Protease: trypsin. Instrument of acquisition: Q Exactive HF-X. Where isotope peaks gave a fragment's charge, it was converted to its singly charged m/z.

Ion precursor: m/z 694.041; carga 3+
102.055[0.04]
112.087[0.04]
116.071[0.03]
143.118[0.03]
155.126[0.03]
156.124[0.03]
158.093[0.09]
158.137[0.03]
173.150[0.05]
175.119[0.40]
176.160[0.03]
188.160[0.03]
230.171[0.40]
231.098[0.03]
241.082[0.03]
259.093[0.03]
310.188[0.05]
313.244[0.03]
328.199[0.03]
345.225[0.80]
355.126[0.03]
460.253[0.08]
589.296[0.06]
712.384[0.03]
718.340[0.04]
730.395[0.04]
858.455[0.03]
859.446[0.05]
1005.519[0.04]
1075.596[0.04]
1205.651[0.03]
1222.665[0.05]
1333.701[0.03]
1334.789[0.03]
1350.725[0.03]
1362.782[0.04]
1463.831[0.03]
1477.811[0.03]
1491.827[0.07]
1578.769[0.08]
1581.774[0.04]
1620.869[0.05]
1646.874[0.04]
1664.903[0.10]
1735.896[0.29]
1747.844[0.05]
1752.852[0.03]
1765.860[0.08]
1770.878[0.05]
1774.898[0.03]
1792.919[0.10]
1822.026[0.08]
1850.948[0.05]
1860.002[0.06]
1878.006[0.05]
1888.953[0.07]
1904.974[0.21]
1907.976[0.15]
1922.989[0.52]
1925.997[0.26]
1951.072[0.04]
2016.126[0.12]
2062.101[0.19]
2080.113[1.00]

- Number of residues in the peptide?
  It contains 13 residues.

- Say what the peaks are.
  {"y(1) +R": 175.119, "y(3) +GL": 345.225, "y(4) +D": 460.253, "y(5) +E": 589.296, "y(6) +E": 718.340, "y(7) +K[+229.1629]": 1075.596, "y(8) +F": 1222.665, "y(9) +Q": 1350.725, "y(11) +NK[+229.1629]": 1822.026, "y(12) +E": 1951.072, "b(2) +EE": 259.093, "b(4) +NK[+229.1629]": 730.395, "b(5) +Q": 858.455, "b(6) +F": 1005.519, "b(7) +K[+229.1629]": 1362.782, "b(8) +E": 1491.827, "b(9) +E": 1620.869, "b(10) +D": 1735.896, "b(11) +G": 1792.919, "y(1)-17": 158.093, "y(3)-17": 328.199, "y(8)-17": 1205.651, "y(9)-17": 1333.701, "b(2)-18": 241.082, "b(3)-18": 355.126, "b(4)-18": 712.384, "b(10)-18^2": 859.446, "b(11)-18": 1774.898, "a(1)": 102.055, "a(2)": 231.098, "a(7)": 1334.789, "a(8)": 1463.831, "p": 2080.113, "immonium R-17": 112.087, "cleaved tag": 230.171}

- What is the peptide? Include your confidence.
  EENK[+229.1629]QFK[+229.1629]EEDGLR, probability 0.99

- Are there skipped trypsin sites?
  2 (after K4 and K7).

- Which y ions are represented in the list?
  y1, y3, y4, y5, y6, y7, y8, y9, y11 and y12.